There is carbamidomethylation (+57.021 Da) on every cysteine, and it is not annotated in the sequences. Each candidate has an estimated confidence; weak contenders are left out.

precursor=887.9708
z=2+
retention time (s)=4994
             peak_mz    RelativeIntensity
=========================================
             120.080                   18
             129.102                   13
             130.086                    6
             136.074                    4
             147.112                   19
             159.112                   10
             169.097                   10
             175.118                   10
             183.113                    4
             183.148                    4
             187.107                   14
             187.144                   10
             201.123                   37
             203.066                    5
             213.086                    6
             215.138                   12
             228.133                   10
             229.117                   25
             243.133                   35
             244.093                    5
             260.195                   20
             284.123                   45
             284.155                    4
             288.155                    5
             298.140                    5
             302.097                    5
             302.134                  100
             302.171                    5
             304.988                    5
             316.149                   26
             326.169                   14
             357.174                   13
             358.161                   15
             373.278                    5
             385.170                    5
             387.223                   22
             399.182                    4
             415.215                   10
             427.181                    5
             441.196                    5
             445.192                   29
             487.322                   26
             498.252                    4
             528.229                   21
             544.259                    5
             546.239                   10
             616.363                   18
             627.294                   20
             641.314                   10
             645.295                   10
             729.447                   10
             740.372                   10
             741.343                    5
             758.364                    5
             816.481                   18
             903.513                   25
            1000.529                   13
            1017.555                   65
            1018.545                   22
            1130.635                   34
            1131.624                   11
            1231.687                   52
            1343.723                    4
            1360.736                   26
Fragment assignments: 147.112 is y1; 260.195 is y2; 373.278 is y3; 487.322 is y4; 616.363 is y5; 729.447 is y6; 816.481 is y7; 903.513 is y8; 1017.555 is y9; 1130.635 is y10; 1231.687 is y11; 1360.736 is y12; 187.107 is b2; 302.134 is b3; 415.215 is b4; 544.259 is b5; 129.102 is y1-18; 130.086 is y1-17; 1000.529 is y9-17; 169.097 is b2-18; 284.123 is b3-18; 627.294 is b6-18; 740.372 is b7-18; 159.112 is a2; 387.223 is a4; 183.113 is int SI-18; 187.144 is int TI-28; 201.123 is int SI; 203.066 is int SD; 215.138 is int TI; 228.133 is int IN; 229.117 is int DL; 243.133 is int LE; 244.093 is int EN; 288.155 is int SSI; 298.140 is int SDL-18; 316.149 is int SDL; 357.174 is int IEN; 358.161 is int DLE; 445.192 is int SDLE
Peptide candidates:
- VSDLETINSSIENLLK, probability 0.99
Formula: C76H131N19O29
Calculated monoisotopic mass: 1773.9360 Da
Mass error: -5.0 ppm
Matched intensity: 81%
Source protein: Centromere protein F (Cenpf, E9Q3P4)
Position in protein: 2405-2420
Observed mass: 1773.927 Da

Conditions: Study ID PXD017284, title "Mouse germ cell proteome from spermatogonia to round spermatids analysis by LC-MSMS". Sample origin: Mus musculus. The sample: material: male germ cells; fraction: fraction 3. The digestion used trypsin. Fragmentation: HCD; instrument: Q Exactive HF.